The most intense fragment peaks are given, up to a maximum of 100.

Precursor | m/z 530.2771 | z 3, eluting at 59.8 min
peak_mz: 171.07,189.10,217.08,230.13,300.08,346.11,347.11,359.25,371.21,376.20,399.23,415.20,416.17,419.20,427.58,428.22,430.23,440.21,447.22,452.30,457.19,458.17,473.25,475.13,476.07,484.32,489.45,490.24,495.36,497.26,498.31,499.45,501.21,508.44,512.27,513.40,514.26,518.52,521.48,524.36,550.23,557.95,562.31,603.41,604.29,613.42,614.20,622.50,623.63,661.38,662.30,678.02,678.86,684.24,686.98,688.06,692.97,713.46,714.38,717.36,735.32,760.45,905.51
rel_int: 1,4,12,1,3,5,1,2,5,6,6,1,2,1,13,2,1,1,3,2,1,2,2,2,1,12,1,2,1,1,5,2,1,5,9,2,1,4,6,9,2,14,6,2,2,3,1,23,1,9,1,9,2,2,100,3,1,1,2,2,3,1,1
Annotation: 189.10 [a2]; 217.08 [b2]; 346.11 [b3]; 376.20 [y1]; 427.58 [y5++ or b7-H2O++]; 475.13 [b4]; 484.32 [y6++ or b8-H2O++]; 524.36 [precursor-H2O+++]; 550.23 [b9++]; 557.95 [y7++]; 613.42 [y8-H2O++]; 622.50 [y8++]; 678.02 [y9-H2O++]; 686.98 [y9++]; 735.32 [b6]
Best candidate: SEEEFIHINNK[TMT6plex] (very high, 99%)
Modified residues: a TMT 6/10/11-plex tag on K11
Theoretical neutral mass: 1587.8096 Da
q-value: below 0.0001
Source protein: Lysine--tRNA ligase (KARS1, Q15046)
Protein positions: 165-175
Observed mass: 1587.809 Da
Stretches of unproven order: S1-E2, F5-I6, H7-N9

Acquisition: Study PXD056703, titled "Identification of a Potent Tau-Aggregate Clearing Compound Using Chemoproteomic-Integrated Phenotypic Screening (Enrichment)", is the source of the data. Taxon: Homo sapiens. Conditions of this sample: strain: SH-SY5Y; material: cell lysate; extract: streptavidin enrichment of probe-labelled proteins. The proteins underwent trypsin digestion. Mass spectrometer: Orbitrap Fusion Lumos. Fragmentation method: CID. MS2 resolution: low (0.5 m/z tolerance).